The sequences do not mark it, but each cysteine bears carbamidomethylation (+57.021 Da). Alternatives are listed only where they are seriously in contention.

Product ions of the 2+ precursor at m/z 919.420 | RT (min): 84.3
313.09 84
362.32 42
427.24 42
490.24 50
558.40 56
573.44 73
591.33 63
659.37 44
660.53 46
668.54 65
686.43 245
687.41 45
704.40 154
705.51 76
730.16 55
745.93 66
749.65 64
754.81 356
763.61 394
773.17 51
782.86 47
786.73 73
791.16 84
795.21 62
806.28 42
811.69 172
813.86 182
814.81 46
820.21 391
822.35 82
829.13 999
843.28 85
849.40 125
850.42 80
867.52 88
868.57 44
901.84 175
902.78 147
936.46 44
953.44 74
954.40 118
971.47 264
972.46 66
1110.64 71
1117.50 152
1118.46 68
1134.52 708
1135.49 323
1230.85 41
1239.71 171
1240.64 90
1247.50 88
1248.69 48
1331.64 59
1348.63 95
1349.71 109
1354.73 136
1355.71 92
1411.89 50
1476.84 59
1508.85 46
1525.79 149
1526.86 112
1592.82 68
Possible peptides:
- TFIQTIYKDEN[Deamidated]GNMY (prob. 98%)
Elemental formula: C82H120N18O28S | Monoisotopic mass: 1836.8240 Da | Intensity explained: 65% | Measured neutral mass: 1836.825 Da
Fragment assignments: {"313.09": "y(2)+", "362.32": "b(3)+", "427.24": "y(3)+", "490.24": "b(4)+", "573.44": "b(5)-H2O+", "591.33": "b(5)+", "686.43": "b(6)-H2O+", "704.40": "b(6)+", "705.51": "b(6)+ isotope", "763.61": "b(13)++", "829.13": "b(14)++", "843.28": "y(7)+", "867.52": "b(7)+", "868.57": "b(7)+ isotope", "953.44": "y(8)-H2O+", "954.40": "y(8)-NH3+", "971.47": "y(8)+", "972.46": "y(8)+ isotope", "1110.64": "b(9)+", "1117.50": "y(9)-NH3+", "1118.46": "y(9)-NH3+ isotope", "1134.52": "y(9)+", "1135.49": "y(9)+ isotope", "1239.71": "b(10)+", "1240.64": "b(10)+ isotope", "1247.50": "y(10)+", "1248.69": "y(10)+ isotope", "1331.64": "y(11)-NH3+", "1348.63": "y(11)+", "1354.73": "b(11)+", "1355.71": "b(11)+ isotope", "1476.84": "y(12)+", "1508.85": "b(13)-NH3+", "1525.79": "b(13)+", "1526.86": "b(13)+ isotope"}

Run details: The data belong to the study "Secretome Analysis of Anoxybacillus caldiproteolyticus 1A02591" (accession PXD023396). Origin (species): Thermaerobacillus caldiproteolyticus. Conditions of this sample: strain: 1A02591; material: culture supernatant (secretome); medium: casein medium (0.3% casein, 0.2% yeast extract, artificial seawater, pH 7.5); time: 12 h growth at 55°C; extract: TCA/acetone precipitated proteins, trypsin digest; genome: JAEILW000000000. Proteolysis was carried out with trypsin. Peptides were fragmented with CID and the spectra were recorded on LTQ Orbitrap Elite. Expect fragment mass errors of up to 0.5 m/z.